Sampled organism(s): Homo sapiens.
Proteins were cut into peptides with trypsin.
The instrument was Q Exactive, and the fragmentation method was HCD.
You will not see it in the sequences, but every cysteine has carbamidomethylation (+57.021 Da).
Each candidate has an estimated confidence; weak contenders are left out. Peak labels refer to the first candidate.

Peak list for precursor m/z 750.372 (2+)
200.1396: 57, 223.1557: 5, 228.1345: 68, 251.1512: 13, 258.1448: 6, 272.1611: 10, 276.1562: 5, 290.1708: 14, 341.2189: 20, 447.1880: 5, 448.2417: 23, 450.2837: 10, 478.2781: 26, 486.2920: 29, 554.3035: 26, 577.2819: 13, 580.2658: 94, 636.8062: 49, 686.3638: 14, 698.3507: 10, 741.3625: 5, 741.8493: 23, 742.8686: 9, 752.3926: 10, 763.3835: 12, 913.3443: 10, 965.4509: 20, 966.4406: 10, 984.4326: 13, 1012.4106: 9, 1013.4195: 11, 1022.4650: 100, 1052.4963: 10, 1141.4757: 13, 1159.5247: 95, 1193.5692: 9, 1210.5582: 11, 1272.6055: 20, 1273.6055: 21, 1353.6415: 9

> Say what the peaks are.
y2+ +E(+14.02)K 290.17 | y4+ +SA 448.24 | y5+ +E 577.28 | y7+ +SV 763.38 | y9+ +SD 965.45 | y10+ +G 1022.47 | y11+ +H 1159.52 | y11++ 580.27 | y12+ +I 1272.61 | y12++ 636.81 | b2+ +NI 228.13 | b3+ +I 341.22 | b4+ +H 478.28 | b10+ 1052.50 | b12+ +SA 1210.56 | b13+ +E(+14.02) 1353.64 | y2-H2O+ 272.16 | a2+ 200.14 | a4+ 450.28 | precursor-H2O++ 741.36 | precursor-NH3++ 741.85 | int. IH-CO 223.16 | int. IH 251.15 | y12+ M+1 1273.61

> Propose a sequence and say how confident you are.
NIIHGSDSVESAE(+14.02)K
How sure: 90%

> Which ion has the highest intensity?
The peak at m/z 1022.4650 is the ion y10+, which here means the last 10 residues (GSDSVESAEK), charge 1+.